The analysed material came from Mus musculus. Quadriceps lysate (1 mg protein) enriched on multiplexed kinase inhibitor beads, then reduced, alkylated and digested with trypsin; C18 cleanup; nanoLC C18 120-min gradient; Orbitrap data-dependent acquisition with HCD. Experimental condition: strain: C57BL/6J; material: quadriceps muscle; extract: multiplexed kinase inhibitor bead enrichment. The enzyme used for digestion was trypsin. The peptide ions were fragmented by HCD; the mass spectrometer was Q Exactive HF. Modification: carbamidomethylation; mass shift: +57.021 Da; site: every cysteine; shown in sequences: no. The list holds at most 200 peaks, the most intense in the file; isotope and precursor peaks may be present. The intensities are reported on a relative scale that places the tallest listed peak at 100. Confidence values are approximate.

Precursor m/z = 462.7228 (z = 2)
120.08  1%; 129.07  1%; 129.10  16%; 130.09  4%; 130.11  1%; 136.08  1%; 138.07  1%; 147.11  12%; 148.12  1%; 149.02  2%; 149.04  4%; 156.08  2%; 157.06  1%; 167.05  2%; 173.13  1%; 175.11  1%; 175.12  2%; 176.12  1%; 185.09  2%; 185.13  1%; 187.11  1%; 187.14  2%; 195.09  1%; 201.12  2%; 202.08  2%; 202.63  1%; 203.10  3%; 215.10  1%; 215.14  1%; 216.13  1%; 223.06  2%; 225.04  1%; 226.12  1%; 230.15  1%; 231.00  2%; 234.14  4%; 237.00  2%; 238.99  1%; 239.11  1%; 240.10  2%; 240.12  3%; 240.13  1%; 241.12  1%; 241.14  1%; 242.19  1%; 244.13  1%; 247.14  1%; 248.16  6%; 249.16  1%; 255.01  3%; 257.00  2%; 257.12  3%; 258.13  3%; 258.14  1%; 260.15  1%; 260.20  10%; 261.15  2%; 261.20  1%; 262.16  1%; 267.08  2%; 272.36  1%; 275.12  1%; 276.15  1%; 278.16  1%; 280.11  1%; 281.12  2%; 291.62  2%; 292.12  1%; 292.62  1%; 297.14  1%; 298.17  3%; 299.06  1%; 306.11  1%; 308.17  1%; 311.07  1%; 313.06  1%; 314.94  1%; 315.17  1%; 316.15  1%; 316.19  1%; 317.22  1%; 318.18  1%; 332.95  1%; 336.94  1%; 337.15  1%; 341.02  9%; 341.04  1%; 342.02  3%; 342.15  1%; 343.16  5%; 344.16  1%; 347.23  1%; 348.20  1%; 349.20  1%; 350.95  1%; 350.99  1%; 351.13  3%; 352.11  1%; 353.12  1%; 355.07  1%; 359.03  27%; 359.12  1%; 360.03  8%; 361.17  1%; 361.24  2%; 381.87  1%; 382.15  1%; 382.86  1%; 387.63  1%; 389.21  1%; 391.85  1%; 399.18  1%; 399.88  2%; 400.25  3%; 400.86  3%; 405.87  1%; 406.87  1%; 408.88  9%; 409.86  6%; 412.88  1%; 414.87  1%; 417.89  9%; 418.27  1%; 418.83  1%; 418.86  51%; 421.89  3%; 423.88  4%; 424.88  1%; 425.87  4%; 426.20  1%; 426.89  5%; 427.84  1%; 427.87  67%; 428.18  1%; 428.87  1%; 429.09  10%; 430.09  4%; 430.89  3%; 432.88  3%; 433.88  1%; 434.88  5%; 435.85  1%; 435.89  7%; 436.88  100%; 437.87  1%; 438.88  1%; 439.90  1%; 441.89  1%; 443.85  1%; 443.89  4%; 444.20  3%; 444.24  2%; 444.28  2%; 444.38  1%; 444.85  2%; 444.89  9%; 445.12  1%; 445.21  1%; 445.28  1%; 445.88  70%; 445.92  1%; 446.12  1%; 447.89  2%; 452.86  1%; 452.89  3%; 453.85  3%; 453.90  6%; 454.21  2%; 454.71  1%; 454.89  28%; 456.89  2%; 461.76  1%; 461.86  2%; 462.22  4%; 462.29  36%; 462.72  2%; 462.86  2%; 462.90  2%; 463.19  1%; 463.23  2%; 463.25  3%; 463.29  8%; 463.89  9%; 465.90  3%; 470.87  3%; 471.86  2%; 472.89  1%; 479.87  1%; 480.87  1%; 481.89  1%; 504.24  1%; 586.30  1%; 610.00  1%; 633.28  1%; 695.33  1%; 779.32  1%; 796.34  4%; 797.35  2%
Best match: KYEDNQK (highly likely, 90%)
Modified residues: none | Chemical formula: C39H61N11O15 | Monoisotopic mass: 923.4349 Da | Matched intensity: 6% | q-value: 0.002 | From protein: Laminin subunit beta-1 (Lamb1, P02469) | Protein's organism: Mus musculus | Precursor neutral mass: 923.431 Da
Assigned peaks:
129.10	y1-18
130.09	y1-17
130.11	y1-18 iso1
136.08	immonium Y
147.11	y1
148.12	y1 iso1
258.14	y2-17
389.21	y3
454.21	parent-17^2
454.71	parent-17^2 iso1
462.72	parent^2
504.24	y4
633.28	y5
779.32	y6-17
796.34	y6
797.35	y6 iso1